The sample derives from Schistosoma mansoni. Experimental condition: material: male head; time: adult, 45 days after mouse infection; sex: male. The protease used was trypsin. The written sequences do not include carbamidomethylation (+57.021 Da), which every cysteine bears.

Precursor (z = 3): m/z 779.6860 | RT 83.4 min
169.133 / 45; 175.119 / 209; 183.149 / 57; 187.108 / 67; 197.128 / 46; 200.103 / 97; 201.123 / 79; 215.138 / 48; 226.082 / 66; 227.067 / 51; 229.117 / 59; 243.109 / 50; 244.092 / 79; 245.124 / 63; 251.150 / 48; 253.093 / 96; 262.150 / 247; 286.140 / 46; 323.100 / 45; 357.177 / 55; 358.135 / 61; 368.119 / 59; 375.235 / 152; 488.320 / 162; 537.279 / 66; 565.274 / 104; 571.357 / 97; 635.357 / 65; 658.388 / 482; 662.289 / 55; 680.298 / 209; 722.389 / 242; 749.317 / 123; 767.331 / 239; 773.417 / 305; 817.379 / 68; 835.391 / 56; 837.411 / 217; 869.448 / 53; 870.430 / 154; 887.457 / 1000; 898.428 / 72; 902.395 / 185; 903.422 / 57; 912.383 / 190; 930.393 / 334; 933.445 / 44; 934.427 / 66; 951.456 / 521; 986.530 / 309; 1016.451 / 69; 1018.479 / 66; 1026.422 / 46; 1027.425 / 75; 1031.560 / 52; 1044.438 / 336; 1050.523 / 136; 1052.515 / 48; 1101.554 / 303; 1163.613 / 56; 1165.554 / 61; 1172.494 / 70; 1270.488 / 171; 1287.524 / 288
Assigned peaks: 175.119: y(1)+, 200.103: b(3)+, 201.123: int IS, 229.117: int LD, 243.109: int NQ, 244.092: int QD, 245.124: y(2)-NH3+, 253.093: int DH, 262.150: y(2)+, 357.177: int GALD, 358.135: int NQD, 368.119: int DHD, 375.235: y(3)+, 488.320: y(4)+, 537.279: a(6)+, 565.274: b(6)+, 571.357: y(5)-CH4SO+, 635.357: y(5)+, 658.388: y(6)-CH4SO+, 662.289: b(7)-H2O+, 680.298: b(7)+, 722.389: y(6)+, 749.317: b(8)-H2O+, 767.331: b(8)+, 773.417: y(7)-CH4SO+, 837.411: y(7)+, 887.457: y(8)-CH4SO+, 902.395: a(9)+, 912.383: b(9)-H2O+, 930.393: b(9)+, 933.445: y(8)-H2O+, 934.427: y(8)-NH3+, 951.456: y(8)+, 986.530: y(9)-CH4SO+, 1026.422: b(10)-H2O+, 1044.438: b(10)+, 1050.523: y(9)+, 1101.554: y(10)-CH4SO+, 1165.554: y(10)+, 1172.494: b(11)+, 1270.488: b(12)-NH3+, 1287.524: b(12)+
Best match: AGALDHDSYNQDVNDSM(ox)LISR
Probability correct: 99%
Formula: C95H149N29O38S; Error: +1.0 ppm; Matched intensity: 85%; Bonds covered: 16 of 20; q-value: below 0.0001; Observed mass: 2336.036 Da; Stretches of unproven order: A1-A3, L4-H6